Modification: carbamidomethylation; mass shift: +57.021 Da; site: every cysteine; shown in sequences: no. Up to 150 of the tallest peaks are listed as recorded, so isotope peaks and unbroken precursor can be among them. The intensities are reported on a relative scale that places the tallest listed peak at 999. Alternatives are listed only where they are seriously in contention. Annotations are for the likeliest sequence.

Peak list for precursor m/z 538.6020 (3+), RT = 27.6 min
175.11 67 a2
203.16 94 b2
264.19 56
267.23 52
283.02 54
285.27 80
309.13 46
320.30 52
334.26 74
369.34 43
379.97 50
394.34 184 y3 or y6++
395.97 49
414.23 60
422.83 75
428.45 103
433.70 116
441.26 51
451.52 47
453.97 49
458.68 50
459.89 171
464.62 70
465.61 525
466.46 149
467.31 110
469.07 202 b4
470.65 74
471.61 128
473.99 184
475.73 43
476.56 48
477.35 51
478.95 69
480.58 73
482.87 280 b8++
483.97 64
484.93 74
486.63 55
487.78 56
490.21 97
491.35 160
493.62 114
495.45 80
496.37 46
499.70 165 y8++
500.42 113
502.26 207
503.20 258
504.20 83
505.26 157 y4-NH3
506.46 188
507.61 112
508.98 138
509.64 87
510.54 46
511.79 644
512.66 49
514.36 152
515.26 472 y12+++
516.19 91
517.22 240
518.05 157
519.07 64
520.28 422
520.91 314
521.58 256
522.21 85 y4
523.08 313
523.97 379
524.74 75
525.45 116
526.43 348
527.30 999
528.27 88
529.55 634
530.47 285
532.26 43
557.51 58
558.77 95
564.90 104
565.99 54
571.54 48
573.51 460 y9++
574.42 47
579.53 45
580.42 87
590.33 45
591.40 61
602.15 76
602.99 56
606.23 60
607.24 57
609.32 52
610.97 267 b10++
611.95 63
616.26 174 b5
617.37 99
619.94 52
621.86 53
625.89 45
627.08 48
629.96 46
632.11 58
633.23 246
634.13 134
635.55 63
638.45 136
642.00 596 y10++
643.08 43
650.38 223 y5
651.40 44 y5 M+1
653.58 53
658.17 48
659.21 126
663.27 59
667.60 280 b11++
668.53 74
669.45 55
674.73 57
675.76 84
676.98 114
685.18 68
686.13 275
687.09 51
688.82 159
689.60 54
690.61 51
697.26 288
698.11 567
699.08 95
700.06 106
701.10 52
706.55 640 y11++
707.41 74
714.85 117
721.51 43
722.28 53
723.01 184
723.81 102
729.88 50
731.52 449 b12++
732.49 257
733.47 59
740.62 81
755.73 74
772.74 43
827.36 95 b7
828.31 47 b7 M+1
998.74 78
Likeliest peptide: AMEHFPNHQQLQK[+6.0201] (confidence 99%)
Error: -2.1 ppm | Share of listed intensity explained: 24% | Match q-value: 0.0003 | Protein match: Protein zyg-11 homolog B (Zyg11b, Q3UFS0) | Residues: 414-426 | Taxon: Mus musculus | Observed mass: 1612.784 Da

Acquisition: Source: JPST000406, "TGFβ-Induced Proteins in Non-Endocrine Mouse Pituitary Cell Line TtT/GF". The biological source of the sample is Mus musculus. Experimental condition: strain: TtT/GF; material: cultured cells; silac mix: vehicle (light) and TGFβ (heavy); fraction: fraction 16. The digestion used trypsin. Spectra from LTQ Orbitrap. Fragment m/z values are accurate only to about 0.5.